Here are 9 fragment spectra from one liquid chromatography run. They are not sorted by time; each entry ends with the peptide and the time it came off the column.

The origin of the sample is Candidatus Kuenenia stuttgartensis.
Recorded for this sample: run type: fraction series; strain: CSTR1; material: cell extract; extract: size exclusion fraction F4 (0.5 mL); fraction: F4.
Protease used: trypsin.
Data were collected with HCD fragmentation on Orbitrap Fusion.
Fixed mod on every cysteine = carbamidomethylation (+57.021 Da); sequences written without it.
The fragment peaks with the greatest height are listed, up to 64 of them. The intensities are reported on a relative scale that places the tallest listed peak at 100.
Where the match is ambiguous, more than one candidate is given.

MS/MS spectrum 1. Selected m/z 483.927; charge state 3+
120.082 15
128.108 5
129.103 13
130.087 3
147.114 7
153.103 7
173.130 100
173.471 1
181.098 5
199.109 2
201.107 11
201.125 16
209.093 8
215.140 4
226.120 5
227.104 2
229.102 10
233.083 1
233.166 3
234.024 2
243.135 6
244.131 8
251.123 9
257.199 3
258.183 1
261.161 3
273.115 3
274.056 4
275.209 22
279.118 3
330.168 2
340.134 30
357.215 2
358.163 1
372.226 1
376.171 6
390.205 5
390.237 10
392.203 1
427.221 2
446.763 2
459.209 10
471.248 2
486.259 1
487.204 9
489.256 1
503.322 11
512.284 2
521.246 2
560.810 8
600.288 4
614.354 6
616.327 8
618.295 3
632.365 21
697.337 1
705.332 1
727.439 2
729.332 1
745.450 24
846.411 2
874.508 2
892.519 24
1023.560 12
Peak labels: y1 +K (147.114), y2 +K (275.209), y3 +D (390.237), y4 +I (503.322), y5 +E (632.365), y6 +L (745.450), y7 +F (892.519), y7++ (446.763), y8 +M (1023.560), y8++ (512.284), y9++ +P (560.810), b2 +SI (201.125), b3 +E (330.168), b4 +P (427.221), b6 +MF (705.332), y1-H2O (129.103), y1-NH3 (130.087), y2-H2O (257.199), y2-NH3 (258.183), y3-H2O (372.226), y5-H2O (614.354), y6-H2O (727.439), y7-H2O (874.508), y10-H2O++ (616.327), a2 (173.130), int. EP-CO (199.109), int. PM-CO (201.107), int. EP-H2O (209.093), int. IE-CO (215.140), int. EP (227.104), int. PM (229.102), int. FL-CO (233.166), int. IE (243.135), int. DK (244.131), int. MF-CO (251.123), int. FL (261.161), int. MF (279.118), int. IDK (357.215), int. EID (358.163), int. PMF (376.171), int. FLE (390.205), int. MFL (392.203), int. LEID (471.248), int. EIDK (486.259), int. PMFL (489.256), int. MFLE (521.246), int. PMFLE (618.295), Imm-F (120.082)
Best match: SIEPMFLEIDKK, 99%
Recorded at 25.8 min

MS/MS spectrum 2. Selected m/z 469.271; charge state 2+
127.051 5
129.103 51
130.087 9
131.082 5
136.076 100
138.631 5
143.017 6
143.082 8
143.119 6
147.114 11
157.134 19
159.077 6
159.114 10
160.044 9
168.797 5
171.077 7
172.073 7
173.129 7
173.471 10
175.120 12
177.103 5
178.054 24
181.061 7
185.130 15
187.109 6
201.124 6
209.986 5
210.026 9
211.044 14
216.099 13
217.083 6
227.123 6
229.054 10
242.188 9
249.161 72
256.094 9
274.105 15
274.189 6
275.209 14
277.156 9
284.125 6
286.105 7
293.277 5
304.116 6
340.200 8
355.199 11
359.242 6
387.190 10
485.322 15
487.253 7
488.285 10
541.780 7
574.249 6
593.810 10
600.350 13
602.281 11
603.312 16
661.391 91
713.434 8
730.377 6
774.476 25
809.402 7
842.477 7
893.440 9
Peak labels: y1 +K (147.114), y2 +K (275.209), y6 (661.391), y7 +L (774.476), b2 +YL (277.156), y1-H2O (129.103), y1-NH3 (130.087), a2 (249.161), int. GSE-H2O (256.094), int. GSE (274.105), int. LGSE (387.190), Imm-Y (136.076)
Best match: YLGSEIKK, 85%
Recorded at 16.2 min

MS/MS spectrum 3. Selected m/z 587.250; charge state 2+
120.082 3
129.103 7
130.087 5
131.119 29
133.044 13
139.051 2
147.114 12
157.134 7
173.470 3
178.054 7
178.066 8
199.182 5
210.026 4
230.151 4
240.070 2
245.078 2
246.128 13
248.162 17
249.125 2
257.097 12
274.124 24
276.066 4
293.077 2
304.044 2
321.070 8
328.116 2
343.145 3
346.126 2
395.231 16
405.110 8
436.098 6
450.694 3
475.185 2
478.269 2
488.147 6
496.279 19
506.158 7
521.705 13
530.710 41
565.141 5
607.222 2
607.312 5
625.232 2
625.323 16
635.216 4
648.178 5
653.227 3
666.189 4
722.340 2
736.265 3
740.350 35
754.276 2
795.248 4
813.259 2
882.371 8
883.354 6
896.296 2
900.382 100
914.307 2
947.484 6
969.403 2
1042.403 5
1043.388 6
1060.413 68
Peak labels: y1 +K (147.114), y2 +T (248.162), y3 +F (395.231), y4 +T (496.279), y5 +E (625.323), y6 +D (740.350), y7 +C (900.382), y7++ (450.694), y8 +C (1060.413), y8++ (530.710), b2 +IC (274.124), y1-H2O (129.103), y1-NH3 (130.087), y2-H2O (230.151), y4-H2O (478.269), y5-H2O (607.312), y6-H2O (722.340), y7-H2O (882.371), y7-NH3 (883.354), y8-H2O (1042.403), y8-NH3 (1043.388), y8-H2O++ (521.705), a2 (246.128), int. DE (245.078), int. TF (249.125), int. CD (276.066), int. CC-CO (293.077), int. CC (321.070), int. DET-H2O (328.116), int. DET (346.126), int. CDE (405.110), int. CCD (436.098), int. CDET (506.158), int. CCDE (565.141), Imm-F (120.082), Imm-C(cam) (133.044)
Best match: ICCDETFTK, 99%
Recorded at 16.5 min

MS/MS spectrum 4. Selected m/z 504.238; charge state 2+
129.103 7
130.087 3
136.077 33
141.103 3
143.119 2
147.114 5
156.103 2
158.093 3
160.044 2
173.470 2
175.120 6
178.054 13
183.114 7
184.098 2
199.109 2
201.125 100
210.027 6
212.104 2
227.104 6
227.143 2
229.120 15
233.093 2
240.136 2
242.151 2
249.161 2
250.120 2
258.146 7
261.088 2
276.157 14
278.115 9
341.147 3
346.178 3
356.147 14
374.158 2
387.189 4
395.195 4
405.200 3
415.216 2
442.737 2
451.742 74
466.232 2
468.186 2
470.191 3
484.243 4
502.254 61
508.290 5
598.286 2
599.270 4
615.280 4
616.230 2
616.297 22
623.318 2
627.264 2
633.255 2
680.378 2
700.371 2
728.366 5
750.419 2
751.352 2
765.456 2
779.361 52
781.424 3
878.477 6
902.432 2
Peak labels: y1 +K (147.114), y2 +E (276.157), y3 +E (405.200), y4 +P (502.254), y5 +N (616.297), y6 +Y (779.361), b2 +DL (229.120), y1-H2O (129.103), y1-NH3 (130.087), y2-H2O (258.146), y3-H2O (387.189), y4-H2O (484.243), y5-H2O (598.286), y5-NH3 (599.270), a2 (201.125), int. PE-CO (199.109), int. NP (212.104), int. PE (227.104), int. YN-CO (250.120), int. YN (278.115), int. NPE (341.147), int. PEE (356.147), int. NPEE (470.191), Imm-Y (136.077)
Best match: DLYNPEEK, 99%
Recorded at 17.9 min

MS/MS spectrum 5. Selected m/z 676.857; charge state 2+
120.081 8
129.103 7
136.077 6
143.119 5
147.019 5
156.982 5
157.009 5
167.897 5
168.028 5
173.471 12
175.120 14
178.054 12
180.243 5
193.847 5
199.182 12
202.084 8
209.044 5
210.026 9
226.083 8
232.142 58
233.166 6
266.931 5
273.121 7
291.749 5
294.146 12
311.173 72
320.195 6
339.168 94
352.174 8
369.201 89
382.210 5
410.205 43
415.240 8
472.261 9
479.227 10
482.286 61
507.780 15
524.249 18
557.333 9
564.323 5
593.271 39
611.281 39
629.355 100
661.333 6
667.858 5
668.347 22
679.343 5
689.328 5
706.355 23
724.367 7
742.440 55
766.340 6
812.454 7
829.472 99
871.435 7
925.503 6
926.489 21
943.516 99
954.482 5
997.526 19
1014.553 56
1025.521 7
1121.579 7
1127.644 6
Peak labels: y1 +R (175.120), y2 +G (232.142), y3 +H (369.201), y4 +I (482.286), y5 +F (629.355), y6 +L (742.440), y7 +S (829.472), y7++ (415.240), y8 +N (943.516), y8++ (472.261), y9 +A (1014.553), y9++ (507.780), y10 +I (1127.644), y10++ (564.323), b2 +[-17.0265]-QN (226.083), b3 +I (339.168), b4 +A (410.205), b5 +N (524.249), b6 +S (611.281), b7 +L (724.367), b8 +F (871.435), b10 +IH (1121.579), y3-NH3 (352.174), y8-H2O (925.503), y8-NH3 (926.489), y9-NH3 (997.526), b6-H2O (593.271), b7-H2O (706.355), a3 (311.173), a4 (382.210), parent-H2O++ (667.858), parent-NH3++ (668.347), int. NS (202.084), int. ANS (273.121), Imm-F (120.081)
Best match: [-17.0265]-QNIANSLFIHGR, 99%
Recorded at 27.0 min

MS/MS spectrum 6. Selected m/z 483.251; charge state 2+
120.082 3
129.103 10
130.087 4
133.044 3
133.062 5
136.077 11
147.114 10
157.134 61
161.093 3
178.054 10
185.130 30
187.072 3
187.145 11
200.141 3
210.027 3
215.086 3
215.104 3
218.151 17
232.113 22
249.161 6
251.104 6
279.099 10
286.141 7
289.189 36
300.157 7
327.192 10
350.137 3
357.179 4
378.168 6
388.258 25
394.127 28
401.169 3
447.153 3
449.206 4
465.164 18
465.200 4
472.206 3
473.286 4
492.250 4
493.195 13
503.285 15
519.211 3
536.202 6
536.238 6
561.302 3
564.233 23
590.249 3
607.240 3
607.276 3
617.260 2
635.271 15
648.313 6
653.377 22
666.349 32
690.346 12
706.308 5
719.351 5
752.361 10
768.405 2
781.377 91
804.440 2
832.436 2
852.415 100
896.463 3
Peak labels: y1 +K (147.114), y2 +A (218.151), y3 +A (289.189), y4 +V (388.258), y5 +D (503.285), y6 +Y (666.349), y7 +D (781.377), y8 +A (852.415), b2 +IA (185.130), b3 +D (300.157), y1-H2O (129.103), y1-NH3 (130.087), y2-H2O (200.141), a2 (157.134), int. AD (187.072), int. DV (215.104), int. DY-CO (251.104), int. DY (279.099), int. DVA (286.141), int. ADY (350.137), int. DVAA (357.179), int. YDV (378.168), int. DYD (394.127), int. YDVA (449.206), int. ADYD (465.164), int. DYDV (493.195), Imm-Y (136.077)
Best match: IADYDVAAK, 99%
Recorded at 16.6 min

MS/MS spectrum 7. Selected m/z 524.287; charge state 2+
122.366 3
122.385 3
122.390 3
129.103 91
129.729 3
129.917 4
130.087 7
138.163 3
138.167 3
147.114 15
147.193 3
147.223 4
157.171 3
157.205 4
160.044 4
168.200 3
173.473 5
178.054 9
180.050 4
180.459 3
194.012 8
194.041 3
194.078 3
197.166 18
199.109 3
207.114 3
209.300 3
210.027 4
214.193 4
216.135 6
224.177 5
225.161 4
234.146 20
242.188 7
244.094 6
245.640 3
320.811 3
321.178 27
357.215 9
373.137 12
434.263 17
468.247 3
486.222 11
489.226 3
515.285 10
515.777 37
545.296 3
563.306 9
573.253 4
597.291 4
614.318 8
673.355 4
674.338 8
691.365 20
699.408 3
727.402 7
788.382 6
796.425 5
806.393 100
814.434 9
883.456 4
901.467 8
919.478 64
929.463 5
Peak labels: y1 +K (147.114), y2 +S (234.146), y3 +S (321.178), y4 +L (434.263), y5 +E (563.306), y6 +Q (691.365), y7 +D (806.393), y8 +I (919.478), b2 +KI (242.188), b3 +D (357.215), b5 +QE (614.318), b6 +L (727.402), b7 +S (814.434), b8 +S (901.467), y1-H2O (129.103), y1-NH3 (130.087), y2-H2O (216.135), y5-H2O (545.296), y6-H2O (673.355), y6-NH3 (674.338), y7-H2O (788.382), b2-H2O (224.177), b2-NH3 (225.161), b4-NH3 (468.247), b5-NH3 (597.291), b7-H2O (796.425), b8-H2O (883.456), a2 (214.193), a6 (699.408), parent-H2O++ (515.285), parent-NH3++ (515.777), int. DQ (244.094), int. DQE (373.137), int. IDQE (486.222)
Best match: KIDQELSSK, 99%
Recorded at 14.3 min

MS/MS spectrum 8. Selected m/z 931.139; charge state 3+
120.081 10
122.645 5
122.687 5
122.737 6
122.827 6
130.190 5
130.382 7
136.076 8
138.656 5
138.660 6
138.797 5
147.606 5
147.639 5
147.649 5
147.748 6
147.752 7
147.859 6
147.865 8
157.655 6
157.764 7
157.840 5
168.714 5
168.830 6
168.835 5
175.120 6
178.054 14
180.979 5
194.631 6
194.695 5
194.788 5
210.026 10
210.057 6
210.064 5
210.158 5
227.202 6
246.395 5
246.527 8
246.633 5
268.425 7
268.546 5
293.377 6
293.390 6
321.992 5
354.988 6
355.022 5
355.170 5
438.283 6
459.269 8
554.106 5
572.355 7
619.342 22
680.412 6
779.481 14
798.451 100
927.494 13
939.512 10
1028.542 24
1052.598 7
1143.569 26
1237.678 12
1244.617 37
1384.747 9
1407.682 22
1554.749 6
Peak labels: y1 +R (175.120), y4 +NAV (459.269), y5 +I (572.355), y7 +PE (798.451), y8 +E (927.494), y9 +T (1028.542), y10 +D (1143.569), y11 +T (1244.617), y12 +Y (1407.682), y13 +F (1554.749), b7 (680.412), b8 +V (779.481), b9 +C (939.512), b10 +I (1052.598), b12 +NA (1237.678), b12++ (619.342), b13 +F (1384.747), Imm-F (120.081), Imm-Y (136.076)
Best match: KAGINPVVCINAFYTDTEPEINAVR, 99%
Recorded at 31.5 min

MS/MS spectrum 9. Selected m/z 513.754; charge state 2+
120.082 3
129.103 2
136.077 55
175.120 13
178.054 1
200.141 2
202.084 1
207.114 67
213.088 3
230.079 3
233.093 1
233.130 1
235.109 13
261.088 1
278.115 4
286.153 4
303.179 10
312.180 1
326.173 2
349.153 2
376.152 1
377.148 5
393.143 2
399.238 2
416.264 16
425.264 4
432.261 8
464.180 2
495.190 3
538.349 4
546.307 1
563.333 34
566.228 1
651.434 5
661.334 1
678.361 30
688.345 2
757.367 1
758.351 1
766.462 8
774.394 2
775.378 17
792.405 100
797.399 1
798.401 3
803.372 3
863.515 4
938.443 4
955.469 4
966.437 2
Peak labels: y1 +R (175.120), y2 +Q (303.179), y3 +L (416.264), y4 +F (563.333), y5 +D (678.361), y6 +N (792.405), y7 +Y (955.469), b2 +AY (235.109), b3 +N (349.153), b4 +D (464.180), y2-NH3 (286.153), y3-NH3 (399.238), y4-NH3 (546.307), y5-NH3 (661.334), y6-H2O (774.394), y6-NH3 (775.378), y7-NH3 (938.443), a2 (207.114), int. ND-CO (202.084), int. ND (230.079), int. YN (278.115), int. NDF (377.148), int. YND (393.143), Imm-F (120.082), Imm-Y (136.077)
Best match: AYNDFLQR, 99%
Recorded at 21.4 min